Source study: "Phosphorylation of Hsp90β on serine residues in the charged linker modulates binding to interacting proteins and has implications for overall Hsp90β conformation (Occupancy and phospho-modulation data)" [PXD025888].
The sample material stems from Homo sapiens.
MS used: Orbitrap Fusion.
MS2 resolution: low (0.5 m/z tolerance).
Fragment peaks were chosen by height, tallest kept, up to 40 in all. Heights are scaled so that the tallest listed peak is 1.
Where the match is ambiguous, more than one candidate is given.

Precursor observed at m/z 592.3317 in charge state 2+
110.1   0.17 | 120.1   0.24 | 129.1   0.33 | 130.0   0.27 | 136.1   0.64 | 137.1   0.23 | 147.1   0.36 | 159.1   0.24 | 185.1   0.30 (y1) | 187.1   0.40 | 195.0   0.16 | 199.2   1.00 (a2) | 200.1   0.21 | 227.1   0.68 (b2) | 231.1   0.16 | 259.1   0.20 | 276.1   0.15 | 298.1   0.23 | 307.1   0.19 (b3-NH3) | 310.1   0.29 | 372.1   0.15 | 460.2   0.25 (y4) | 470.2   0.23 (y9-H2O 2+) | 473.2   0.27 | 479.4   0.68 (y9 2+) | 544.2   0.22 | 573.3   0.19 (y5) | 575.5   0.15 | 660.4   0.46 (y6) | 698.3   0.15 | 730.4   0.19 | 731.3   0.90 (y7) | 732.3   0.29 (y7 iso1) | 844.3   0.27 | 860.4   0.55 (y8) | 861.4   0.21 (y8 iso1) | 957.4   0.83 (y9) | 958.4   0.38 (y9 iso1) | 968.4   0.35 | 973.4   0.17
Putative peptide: LIPEASISTSR(+10.01)
Estimated probability: 0.99
Close rivals: -
Modifications: a heavy SILAC label on R11; Molecular formula: C44[13C]6H88N10[15N]4O18; Monoisotopic mass: 1182.6484 Da; Precursor error: +0.4 ppm; Explained intensity: 53%; Cleavages seen: 7 of 10; Protein match: 5-taurinomethyluridine-[tRNA] synthase subunit MTO1, mitochondrial (MTO1, Q9Y2Z2); Location: 556-566